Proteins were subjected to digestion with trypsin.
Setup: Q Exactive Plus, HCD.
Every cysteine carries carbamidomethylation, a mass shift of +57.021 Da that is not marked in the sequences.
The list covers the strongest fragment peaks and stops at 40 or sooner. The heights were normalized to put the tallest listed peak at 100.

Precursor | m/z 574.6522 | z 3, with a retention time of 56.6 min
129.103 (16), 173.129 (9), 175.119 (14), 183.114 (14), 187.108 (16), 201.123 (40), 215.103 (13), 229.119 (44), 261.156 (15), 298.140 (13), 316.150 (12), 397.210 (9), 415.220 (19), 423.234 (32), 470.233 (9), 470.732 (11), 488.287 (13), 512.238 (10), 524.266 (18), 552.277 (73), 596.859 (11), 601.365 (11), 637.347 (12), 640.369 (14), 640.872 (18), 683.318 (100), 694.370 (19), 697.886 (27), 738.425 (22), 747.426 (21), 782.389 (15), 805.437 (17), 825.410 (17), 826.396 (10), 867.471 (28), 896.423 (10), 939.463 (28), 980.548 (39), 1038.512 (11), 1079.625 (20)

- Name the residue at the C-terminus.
  K, that is, lysine.

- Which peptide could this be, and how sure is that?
  LDVDSLVIEHIQVNK
Confidence: confident, 99%
Close rivals: nothing close

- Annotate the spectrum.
  y2 (261.156); y4 (488.287); y5 (601.365); y6 (738.425); y7 (867.471); y8 (980.548); y9 (1079.625); y10++ (596.859); y11++ (640.369); y12++ (697.886); y13++ (747.426); b2 (229.119); y1-H2O (129.103); b5-H2O (512.238); a2 (201.123); internal DSL-H2O (298.140); internal DSL (316.150); internal VDSL (415.220); y11++ M+1 (640.872)